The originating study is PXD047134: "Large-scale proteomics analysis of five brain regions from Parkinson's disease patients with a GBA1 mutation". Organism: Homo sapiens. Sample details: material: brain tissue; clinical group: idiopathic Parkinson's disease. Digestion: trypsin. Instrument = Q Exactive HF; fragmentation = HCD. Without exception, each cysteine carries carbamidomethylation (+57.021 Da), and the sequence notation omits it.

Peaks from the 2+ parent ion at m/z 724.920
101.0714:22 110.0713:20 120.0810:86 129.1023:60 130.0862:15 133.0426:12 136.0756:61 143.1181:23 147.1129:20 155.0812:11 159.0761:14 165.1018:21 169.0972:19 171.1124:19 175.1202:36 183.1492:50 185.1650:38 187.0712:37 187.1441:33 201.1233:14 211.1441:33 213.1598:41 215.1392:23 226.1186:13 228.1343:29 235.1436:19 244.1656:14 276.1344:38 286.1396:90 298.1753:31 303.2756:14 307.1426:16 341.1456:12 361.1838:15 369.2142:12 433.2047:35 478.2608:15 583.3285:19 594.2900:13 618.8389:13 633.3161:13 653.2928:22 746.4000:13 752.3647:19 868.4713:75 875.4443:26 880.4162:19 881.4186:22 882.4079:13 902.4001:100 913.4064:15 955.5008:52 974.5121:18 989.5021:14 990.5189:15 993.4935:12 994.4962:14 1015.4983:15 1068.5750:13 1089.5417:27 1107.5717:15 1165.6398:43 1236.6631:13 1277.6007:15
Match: LVAPISPGPLTPMR [good, 85%]
PTMs: none | Intensity explained: 24% | Backbone bonds with an ion: 6 of 13 | Species: Homo sapiens | Measured neutral mass: 1447.825 Da | Cleavage: one end was not made by the enzyme | Order not fixed by the main ion series: L1-V2, P7-M13
Ion assignments: 175.12 (y_1) | 185.17 (a_2) | 213.16 (b_2) | 298.18 (internal PIS) | 369.21 (internal APIS) | 478.26 (y_9++) | 583.33 (y_11++) | 618.84 (y_12++) | 868.47 (y_8) | 955.50 (y_9) | 1068.58 (y_10) | 1165.64 (y_11) | 1236.66 (y_12)